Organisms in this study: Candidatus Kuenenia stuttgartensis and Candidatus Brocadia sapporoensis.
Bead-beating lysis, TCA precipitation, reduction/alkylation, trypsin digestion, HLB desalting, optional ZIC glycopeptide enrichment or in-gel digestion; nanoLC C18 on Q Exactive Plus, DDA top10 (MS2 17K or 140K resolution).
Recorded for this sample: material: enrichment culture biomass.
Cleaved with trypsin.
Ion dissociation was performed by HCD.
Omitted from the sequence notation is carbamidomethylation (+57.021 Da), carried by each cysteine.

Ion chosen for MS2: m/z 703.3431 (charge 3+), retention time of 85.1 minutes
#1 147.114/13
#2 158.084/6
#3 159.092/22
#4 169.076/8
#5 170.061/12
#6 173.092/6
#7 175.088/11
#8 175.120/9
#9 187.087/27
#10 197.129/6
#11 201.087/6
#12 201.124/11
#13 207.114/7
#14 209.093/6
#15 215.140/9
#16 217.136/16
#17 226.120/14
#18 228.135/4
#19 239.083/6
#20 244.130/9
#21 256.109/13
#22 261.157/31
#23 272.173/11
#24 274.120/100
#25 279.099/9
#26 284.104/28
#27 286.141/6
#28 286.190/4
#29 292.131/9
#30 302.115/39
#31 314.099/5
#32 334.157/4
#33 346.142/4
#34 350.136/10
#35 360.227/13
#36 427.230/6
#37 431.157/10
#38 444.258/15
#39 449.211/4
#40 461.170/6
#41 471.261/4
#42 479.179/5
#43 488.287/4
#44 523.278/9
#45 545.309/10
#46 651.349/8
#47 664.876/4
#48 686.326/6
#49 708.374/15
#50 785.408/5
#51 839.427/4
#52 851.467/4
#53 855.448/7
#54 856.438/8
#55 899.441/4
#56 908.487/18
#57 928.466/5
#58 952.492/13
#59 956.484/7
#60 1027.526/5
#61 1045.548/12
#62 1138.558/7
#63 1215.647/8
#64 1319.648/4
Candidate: DWEAYDIGLHGTVYQVNK
Estimated confidence: 99%
Modifications: none; Elemental formula: C96H138N24O30; Precursor mass error: +3.0 ppm; Intensity explained: 57%; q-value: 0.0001; Measured neutral mass: 2107.007 Da
Annotated peaks:
- 147.114: y1
- 159.092: Imm-W
- 173.092: EA-CO internal
- 201.087: EA internal
- 201.124: TV internal
- 228.135: QV internal
- 244.130: y2-NH3
- 261.157: y2
- 274.120: a2
- 279.099: YD internal
- 284.104: b2-H2O
- 286.141: DIG internal
- 292.131: YQ internal
- 302.115: b2
- 350.136: AYD internal
- 360.227: y3
- 431.157: b3
- 471.261: y4-NH3
- 479.179: EAYD internal
- 488.287: y4
- 523.278: y9++
- 651.349: y5
- 664.876: y12++
- 851.467: y7
- 908.487: y8
- 1045.548: y9
- 1215.647: y11